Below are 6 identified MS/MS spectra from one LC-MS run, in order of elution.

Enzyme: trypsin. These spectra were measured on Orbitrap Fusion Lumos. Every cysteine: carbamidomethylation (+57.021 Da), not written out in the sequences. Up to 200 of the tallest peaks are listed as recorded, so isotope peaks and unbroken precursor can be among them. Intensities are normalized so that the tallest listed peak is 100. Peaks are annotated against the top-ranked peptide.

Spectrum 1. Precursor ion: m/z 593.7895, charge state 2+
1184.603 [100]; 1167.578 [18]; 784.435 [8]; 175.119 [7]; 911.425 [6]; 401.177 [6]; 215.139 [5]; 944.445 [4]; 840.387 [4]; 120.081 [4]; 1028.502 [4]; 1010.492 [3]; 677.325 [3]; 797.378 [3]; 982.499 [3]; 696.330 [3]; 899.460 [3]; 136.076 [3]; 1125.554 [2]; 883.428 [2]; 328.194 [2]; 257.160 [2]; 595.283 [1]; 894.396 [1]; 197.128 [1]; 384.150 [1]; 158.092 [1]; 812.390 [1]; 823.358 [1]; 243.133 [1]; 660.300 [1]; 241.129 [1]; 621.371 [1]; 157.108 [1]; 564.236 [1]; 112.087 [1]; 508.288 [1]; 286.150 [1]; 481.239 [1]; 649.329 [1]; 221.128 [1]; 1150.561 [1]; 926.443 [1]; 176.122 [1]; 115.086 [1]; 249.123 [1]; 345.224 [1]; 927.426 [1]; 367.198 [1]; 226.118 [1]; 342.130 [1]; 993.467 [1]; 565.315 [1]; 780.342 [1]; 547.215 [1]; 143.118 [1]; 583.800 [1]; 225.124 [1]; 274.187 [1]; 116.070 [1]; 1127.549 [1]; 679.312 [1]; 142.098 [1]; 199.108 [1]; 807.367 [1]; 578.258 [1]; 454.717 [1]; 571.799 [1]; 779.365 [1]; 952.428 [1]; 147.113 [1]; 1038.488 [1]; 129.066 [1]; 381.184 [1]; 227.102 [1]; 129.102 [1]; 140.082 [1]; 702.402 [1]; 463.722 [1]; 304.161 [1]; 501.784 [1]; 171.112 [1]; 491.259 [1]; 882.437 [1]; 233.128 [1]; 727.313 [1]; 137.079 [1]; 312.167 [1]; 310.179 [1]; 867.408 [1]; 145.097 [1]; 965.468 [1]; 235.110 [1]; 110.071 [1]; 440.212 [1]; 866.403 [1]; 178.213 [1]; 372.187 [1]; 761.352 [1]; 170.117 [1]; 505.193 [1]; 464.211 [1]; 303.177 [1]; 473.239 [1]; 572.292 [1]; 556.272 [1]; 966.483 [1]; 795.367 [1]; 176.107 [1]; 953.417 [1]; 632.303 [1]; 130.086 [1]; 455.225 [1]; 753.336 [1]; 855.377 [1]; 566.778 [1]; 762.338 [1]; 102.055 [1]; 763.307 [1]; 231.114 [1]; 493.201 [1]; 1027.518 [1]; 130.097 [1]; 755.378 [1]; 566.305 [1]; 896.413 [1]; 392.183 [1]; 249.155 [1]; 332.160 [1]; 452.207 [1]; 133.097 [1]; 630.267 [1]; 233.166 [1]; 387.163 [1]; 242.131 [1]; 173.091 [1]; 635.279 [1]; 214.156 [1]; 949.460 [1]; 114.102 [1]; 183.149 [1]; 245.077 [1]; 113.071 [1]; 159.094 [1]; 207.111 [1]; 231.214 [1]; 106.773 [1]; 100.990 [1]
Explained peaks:
102.06,a1
120.08,imm F
129.10,y1-H2O
130.09,y1-NH3
136.08,imm Y
137.08,imm Y M+1
147.11,y1
215.14,a2
225.12,b2-H2O
243.13,b2
310.18,y2
367.20,y3
372.19,b3-H2O
463.72,y8-H2O++
464.21,y4-NH3
473.24,b4-H2O
481.24,y4
491.26,b4
578.26,y5-NH3
679.31,y6-NH3
696.33,y6
779.37,y7-H2O
780.34,y7-NH3
797.38,y7
926.44,y8-H2O
927.43,y8-NH3
944.45,y8
Candidates:
#1 EIFTTNNGYK (confidence 90%)

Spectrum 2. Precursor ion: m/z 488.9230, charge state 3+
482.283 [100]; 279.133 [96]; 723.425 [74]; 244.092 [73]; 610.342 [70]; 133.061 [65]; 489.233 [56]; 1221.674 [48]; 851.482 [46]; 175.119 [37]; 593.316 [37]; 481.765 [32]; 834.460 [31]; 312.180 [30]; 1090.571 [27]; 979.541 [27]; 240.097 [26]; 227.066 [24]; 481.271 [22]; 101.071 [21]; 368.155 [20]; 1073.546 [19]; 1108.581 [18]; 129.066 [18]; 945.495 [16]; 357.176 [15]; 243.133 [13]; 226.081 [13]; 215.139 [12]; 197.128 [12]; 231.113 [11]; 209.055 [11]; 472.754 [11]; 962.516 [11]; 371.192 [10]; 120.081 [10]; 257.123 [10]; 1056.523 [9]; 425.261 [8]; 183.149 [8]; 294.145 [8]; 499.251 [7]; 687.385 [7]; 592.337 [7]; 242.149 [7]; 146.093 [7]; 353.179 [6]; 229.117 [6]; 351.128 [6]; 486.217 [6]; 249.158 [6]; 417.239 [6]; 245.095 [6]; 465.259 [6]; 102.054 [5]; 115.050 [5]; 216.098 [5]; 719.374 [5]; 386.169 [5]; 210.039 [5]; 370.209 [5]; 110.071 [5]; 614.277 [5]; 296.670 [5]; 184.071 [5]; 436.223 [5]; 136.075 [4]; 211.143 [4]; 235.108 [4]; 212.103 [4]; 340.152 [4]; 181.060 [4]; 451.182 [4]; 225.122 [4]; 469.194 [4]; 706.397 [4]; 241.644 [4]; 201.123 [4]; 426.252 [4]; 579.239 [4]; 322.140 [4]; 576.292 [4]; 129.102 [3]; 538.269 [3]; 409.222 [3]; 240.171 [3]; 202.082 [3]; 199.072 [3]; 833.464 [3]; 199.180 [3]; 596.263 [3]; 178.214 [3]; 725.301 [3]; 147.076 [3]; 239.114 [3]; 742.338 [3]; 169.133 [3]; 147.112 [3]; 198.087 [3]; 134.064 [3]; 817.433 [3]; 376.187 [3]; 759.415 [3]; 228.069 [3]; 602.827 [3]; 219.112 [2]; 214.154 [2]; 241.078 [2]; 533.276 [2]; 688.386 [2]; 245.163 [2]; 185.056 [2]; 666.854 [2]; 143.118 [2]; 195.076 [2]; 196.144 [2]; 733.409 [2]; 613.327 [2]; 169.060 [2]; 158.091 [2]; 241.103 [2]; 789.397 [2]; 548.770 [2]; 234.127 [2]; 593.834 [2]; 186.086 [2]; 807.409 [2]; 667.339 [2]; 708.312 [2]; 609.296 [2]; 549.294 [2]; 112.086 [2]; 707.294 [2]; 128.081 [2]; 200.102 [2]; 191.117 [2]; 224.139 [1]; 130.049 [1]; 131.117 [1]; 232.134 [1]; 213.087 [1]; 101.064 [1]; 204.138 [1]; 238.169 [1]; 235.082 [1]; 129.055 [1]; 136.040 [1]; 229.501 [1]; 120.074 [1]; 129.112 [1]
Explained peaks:
101.07,imm Q
102.05,imm E
110.07,imm H
112.09,imm R-NH3
129.11,imm R
158.09,y1-NH3
175.12,y1
186.09,int QG
214.15,int QL-CO
215.14,int LE-CO
216.10,a2
225.12,int LE-H2O
226.08,b2-H2O
227.07,b2-NH3
228.07,b2-NH3 M+1
241.64,y4++
242.15,int QL
243.13,int LE
244.09,b2
245.10,b2 M+1
257.12,int QQ
312.18,y2
340.15,b3-NH3
353.18,int QLE-H2O
357.18,b3
368.16,int EQQ-H2O
370.21,int QQL
371.19,int QLE
386.17,int EQQ
425.26,y3
465.26,y4-NH3
469.19,b4-NH3
481.77,y8-NH3++
482.28,y4
486.22,b4
499.25,int QLEQ
593.32,y5-NH3
596.26,b5-H2O
602.83,y10-NH3++
610.34,y5
614.28,b5
666.85,y11-NH3++
706.40,y6-NH3
723.43,y6
725.30,b6-NH3
742.34,b6
834.46,y7-NH3
851.48,y7
962.52,y8-NH3
979.54,y8
1090.57,y9-H2O
1108.58,y9
1221.67,y10
Candidates:
#1 DQLEQQLQGLHR (confidence 99%)

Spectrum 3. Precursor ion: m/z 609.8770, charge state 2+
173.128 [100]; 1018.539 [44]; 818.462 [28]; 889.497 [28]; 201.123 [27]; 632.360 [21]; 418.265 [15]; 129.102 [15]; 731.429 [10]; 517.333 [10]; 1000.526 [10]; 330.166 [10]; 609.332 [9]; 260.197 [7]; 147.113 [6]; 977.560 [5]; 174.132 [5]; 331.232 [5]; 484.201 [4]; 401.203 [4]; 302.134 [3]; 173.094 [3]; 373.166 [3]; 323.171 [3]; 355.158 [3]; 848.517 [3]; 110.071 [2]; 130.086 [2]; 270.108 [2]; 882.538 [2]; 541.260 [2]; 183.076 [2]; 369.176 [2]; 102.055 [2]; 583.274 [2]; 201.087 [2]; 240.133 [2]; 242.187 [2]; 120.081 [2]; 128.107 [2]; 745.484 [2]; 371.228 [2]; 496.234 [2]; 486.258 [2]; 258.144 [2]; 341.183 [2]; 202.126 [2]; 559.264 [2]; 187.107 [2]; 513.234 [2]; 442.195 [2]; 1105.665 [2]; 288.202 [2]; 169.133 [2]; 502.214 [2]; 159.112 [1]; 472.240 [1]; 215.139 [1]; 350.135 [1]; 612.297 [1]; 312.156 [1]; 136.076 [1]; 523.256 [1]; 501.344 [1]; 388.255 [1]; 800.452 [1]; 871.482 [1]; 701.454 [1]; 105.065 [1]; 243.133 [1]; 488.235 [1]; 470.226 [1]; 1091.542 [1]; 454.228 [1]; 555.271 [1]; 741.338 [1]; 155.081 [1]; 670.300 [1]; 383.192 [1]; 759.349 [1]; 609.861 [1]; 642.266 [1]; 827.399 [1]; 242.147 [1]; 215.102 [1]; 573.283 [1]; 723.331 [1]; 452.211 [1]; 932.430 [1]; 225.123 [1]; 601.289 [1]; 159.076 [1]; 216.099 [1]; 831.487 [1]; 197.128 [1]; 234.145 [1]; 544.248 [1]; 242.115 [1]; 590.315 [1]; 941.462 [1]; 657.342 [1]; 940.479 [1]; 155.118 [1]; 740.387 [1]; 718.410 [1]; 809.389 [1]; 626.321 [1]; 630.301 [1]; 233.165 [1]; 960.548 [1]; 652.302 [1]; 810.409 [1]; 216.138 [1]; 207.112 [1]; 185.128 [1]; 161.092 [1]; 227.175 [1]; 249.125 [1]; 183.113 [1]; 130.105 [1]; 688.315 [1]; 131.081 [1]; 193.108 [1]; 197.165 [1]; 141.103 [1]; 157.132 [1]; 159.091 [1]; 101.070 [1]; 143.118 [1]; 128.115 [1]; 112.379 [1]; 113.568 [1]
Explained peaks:
101.07,imm Q
102.06,imm E
120.08,imm F
129.10,y1-H2O
130.09,y1-NH3
130.11,y1-H2O M+1
147.11,y1
242.19,b2
258.14,y2-NH3
371.23,b3
388.26,y3
501.34,y4
701.45,y6
718.41,b6
831.49,b7
848.52,y7
960.55,y8-NH3
977.56,y8
1105.67,y9
Candidates:
#1 LKEFSILLQK (confidence 90%)

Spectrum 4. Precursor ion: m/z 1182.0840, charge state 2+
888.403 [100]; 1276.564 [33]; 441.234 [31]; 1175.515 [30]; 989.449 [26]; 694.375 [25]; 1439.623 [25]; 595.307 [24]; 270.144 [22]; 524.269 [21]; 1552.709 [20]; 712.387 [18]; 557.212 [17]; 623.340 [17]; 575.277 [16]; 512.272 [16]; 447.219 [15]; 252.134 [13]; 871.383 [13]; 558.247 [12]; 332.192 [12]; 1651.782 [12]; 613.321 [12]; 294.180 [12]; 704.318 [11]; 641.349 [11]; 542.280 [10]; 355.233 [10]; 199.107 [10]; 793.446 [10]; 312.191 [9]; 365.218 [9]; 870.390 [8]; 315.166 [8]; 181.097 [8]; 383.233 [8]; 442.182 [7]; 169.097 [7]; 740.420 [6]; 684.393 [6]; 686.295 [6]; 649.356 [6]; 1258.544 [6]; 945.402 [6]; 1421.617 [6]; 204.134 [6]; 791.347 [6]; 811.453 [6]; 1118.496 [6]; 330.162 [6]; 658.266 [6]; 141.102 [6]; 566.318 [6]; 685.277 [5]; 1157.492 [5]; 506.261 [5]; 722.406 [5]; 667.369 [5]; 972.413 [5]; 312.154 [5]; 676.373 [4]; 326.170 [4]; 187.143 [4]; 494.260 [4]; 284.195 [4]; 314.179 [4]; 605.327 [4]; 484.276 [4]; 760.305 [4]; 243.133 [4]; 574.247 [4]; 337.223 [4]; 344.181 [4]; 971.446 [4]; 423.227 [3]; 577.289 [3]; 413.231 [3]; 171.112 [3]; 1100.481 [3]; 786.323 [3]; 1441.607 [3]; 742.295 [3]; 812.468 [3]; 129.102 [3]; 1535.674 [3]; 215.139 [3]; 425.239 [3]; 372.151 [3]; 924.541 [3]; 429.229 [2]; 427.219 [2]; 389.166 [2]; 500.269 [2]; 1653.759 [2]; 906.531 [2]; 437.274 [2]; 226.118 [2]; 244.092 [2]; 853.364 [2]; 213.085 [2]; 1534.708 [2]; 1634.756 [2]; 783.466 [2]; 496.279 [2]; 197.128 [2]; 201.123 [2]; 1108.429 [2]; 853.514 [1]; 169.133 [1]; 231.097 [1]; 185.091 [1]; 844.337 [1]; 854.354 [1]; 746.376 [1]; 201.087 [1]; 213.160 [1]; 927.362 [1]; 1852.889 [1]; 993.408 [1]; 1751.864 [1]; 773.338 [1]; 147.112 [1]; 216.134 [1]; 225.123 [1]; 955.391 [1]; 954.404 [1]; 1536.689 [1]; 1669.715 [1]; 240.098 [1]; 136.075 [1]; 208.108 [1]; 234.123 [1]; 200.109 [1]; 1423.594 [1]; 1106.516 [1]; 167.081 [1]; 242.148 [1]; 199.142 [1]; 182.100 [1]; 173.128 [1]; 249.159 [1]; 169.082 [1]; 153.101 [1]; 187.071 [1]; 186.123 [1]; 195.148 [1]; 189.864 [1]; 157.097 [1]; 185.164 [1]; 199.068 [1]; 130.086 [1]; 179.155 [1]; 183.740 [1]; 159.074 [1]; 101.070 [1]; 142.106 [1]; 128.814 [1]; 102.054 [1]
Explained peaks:
101.07,imm Q
102.05,imm E
129.10,y1-H2O
130.09,y1-NH3
136.08,imm Y
141.10,a2
142.11,a2 M+1
147.11,y1
157.10,int PS-CO
159.07,int TG
167.08,int PS-H2O
169.10,b2
171.11,int PT-CO
173.13,int TV-CO
181.10,int PT-H2O
182.10,int PT-H2O M+1
185.09,int PS
185.16,int VL-CO
186.12,y2-H2O
187.07,int GE
187.14,int TI-CO
197.13,int TI-H2O
199.11,int PT
199.14,int VV
200.11,int PT M+1
201.12,int TV
204.13,y2
213.09,int ET-H2O
213.16,int VL
215.14,int TI
225.12,int IE-H2O
231.10,int ET
242.15,a3
243.13,int IE
244.09,int QD
252.13,b3-H2O
270.14,b3
294.18,int PTI-H2O
312.19,int PTI
315.17,y3-NH3
326.17,int TIE-H2O
332.19,y3
344.18,int TIE
355.23,a4
365.22,b4-H2O
372.15,int QDQ
383.23,b4
389.17,int TGET
441.23,int PTIE
447.22,y4
484.28,a5
494.26,b5-H2O
512.27,b5
542.28,int PTIET
558.25,y5-NH3
575.28,y5
595.31,b6-H2O
613.32,b6
641.35,int PTIETV
684.39,a7
685.28,int PSEQDQ
694.38,b7-H2O
704.32,y6
712.39,b7
773.34,y7-H2O
791.35,y7
793.45,b8-H2O
811.45,b8
870.39,y8-H2O
871.38,y8-NH3
888.40,y8
906.53,b9-H2O
924.54,b9
971.45,y9-H2O
989.45,y9
1100.48,y10-H2O
1118.50,y10
1175.52,y11
1258.54,y12-H2O
1276.56,y12
1421.62,y13-H2O
1439.62,y13
1534.71,y14-H2O
1535.67,y14-NH3
1536.69,y14-NH3 M+1
1552.71,y14
1634.76,y15-NH3
1651.78,y15
Candidates:
#1 APTIETVVLYTGETPSEQDQGK (confidence 99%)

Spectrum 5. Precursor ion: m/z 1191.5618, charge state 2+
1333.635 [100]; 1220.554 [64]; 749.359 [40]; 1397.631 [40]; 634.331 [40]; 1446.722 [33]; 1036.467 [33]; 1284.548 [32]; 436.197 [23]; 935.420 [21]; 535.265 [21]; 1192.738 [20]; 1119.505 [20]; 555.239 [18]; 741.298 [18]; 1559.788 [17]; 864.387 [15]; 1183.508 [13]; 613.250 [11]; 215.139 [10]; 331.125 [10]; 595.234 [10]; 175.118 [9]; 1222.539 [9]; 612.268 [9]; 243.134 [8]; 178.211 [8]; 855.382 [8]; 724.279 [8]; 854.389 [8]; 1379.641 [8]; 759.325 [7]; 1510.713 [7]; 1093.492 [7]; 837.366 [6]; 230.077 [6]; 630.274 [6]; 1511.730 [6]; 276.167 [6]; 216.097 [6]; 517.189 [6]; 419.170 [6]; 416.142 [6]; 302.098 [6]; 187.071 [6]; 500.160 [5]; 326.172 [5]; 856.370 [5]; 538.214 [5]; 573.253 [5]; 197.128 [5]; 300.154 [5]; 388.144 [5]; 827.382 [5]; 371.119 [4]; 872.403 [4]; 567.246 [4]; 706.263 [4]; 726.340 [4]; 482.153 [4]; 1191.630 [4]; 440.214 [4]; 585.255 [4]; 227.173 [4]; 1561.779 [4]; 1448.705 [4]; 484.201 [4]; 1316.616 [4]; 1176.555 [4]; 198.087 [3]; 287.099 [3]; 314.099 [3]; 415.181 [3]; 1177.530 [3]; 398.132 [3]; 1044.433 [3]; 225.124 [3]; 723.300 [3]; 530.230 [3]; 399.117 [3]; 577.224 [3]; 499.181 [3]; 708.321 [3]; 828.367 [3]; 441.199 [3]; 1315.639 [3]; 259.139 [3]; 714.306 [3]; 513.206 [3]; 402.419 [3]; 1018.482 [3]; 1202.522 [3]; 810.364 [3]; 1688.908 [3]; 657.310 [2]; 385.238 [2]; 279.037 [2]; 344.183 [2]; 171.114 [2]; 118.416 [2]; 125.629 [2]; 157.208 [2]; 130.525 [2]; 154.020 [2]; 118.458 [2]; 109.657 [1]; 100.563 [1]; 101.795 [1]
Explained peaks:
175.12,y1
187.07,int GE
198.09,int TN-H2O
215.14,a2
216.10,int TN
225.12,b2-H2O
227.17,int LI
230.08,int ND
243.13,b2
259.14,y2-NH3
276.17,y2
287.10,int NDG
300.15,int GEL
302.10,int DGE
326.17,b3-H2O
331.13,int TND
344.18,b3
388.14,int TNDG
415.18,int DGEL
416.14,int NDGE
419.17,y3-NH3
436.20,y3
440.21,b4-H2O
441.20,b4-NH3
535.27,y4
555.24,b5-H2O
573.25,b5
612.27,b6-H2O
613.25,b6-NH3
630.27,b6
634.33,y5
741.30,b7-H2O
749.36,y6
759.33,b7
854.39,b8-H2O
855.38,b8-NH3
864.39,y7
872.40,b8
935.42,y8
1018.48,y9-H2O
1036.47,y9
1119.51,y10-CH4SO
1183.51,y10
1220.55,y11-CH4SO
1284.55,y11
1333.64,y12-CH4SO
1379.64,y12-H2O
1397.63,y12
1446.72,y13-CH4SO
1510.71,y13
Candidates:
#1 ELTNDGELILTM[Oxidation]TADDVVCTR (confidence 99%)

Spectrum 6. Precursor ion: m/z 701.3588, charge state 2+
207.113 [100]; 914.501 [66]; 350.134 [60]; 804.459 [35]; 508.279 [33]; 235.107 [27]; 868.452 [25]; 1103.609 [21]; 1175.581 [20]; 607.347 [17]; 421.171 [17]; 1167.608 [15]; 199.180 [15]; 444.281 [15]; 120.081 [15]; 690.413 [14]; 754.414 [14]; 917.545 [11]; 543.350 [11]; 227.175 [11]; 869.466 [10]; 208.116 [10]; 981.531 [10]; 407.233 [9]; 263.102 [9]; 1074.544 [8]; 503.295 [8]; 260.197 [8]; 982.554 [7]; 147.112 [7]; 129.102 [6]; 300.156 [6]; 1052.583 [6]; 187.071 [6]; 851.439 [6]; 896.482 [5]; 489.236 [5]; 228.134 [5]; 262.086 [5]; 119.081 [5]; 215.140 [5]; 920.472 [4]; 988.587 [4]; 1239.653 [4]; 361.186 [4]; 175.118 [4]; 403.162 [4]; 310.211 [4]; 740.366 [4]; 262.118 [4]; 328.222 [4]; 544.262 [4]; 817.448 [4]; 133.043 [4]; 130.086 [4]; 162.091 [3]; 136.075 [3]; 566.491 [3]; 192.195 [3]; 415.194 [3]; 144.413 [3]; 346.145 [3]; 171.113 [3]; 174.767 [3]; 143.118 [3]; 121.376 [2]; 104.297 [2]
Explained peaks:
120.08,imm F
129.10,y1-H2O
130.09,y1-NH3
147.11,y1
187.07,int DA
207.11,a2
208.12,a2 M+1
228.13,int LN
235.11,b2
260.20,y2
262.12,int NF
263.10,int FD
300.16,int DAL
350.13,b3
361.19,int NFV
403.16,b4-H2O
407.23,y3
421.17,b4
444.28,y4-CH4SO
508.28,y4
543.35,y5-CH4SO
607.35,y5
690.41,y6-CH4SO
754.41,y6
804.46,y7-CH4SO
851.44,y7-NH3
868.45,y7
917.55,y8-CH4SO
981.53,y8
1052.58,y9
1103.61,y10-CH4SO
1167.61,y10
Candidates:
#1 SFDALNFVTM[Oxidation]LK (confidence 99%)